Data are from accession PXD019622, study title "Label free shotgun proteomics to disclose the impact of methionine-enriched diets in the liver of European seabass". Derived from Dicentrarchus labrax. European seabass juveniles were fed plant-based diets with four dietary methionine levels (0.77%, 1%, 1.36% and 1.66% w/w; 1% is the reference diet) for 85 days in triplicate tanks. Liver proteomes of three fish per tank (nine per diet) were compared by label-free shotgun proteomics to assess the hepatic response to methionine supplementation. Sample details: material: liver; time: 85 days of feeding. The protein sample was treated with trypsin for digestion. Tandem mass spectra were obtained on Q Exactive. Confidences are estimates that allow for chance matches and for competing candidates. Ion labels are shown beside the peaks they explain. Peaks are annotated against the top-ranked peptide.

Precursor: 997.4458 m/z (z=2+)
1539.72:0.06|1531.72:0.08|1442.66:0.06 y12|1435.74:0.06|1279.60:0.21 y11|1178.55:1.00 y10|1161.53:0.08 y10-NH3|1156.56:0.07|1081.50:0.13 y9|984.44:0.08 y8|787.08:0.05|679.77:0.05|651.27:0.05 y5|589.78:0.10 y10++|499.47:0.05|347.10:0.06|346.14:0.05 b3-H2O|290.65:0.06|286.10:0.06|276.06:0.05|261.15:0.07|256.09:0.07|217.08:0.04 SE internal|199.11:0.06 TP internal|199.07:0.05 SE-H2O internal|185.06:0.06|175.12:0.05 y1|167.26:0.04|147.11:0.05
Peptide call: FSESTYTPPGYISEMER
Match confidence: 90%
Calculated mass: 1992.8775 Da
Explained intensity: 67%
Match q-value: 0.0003
Neutral mass: 1992.877 Da